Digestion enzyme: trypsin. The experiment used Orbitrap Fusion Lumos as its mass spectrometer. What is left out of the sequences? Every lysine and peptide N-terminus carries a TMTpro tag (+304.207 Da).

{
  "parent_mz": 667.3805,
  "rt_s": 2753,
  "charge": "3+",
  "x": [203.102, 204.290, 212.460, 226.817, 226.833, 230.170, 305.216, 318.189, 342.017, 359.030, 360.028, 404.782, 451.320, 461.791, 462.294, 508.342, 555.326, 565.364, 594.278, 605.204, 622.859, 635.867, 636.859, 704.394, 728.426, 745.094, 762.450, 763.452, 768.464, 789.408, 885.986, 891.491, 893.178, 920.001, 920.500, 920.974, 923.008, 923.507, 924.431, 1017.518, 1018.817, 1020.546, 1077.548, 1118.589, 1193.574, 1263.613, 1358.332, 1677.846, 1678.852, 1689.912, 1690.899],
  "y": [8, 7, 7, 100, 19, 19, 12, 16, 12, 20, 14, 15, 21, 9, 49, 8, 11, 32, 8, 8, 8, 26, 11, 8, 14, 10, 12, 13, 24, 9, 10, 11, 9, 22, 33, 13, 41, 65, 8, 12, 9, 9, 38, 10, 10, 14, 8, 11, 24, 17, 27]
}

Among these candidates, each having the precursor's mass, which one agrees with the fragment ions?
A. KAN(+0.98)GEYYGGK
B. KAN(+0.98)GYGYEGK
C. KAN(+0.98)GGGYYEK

Option A, KAN(+0.98)GEYYGGK. Per candidate, the matched b and y ions number 11 for A, 7 for B and 6 for C.

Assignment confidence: very strong, 99%
Ion assignments: b3^2+ at 462.294 | y7 at 1077.548 | y3 at 565.364 | y1 at 451.320 | b2^2+ at 404.782 | y4 at 728.426 | y9 at 1263.613 | whole tag at 305.216 | b6^2+ at 636.859 | b5^2+ at 555.326 | y5 at 891.491 | y2 at 508.342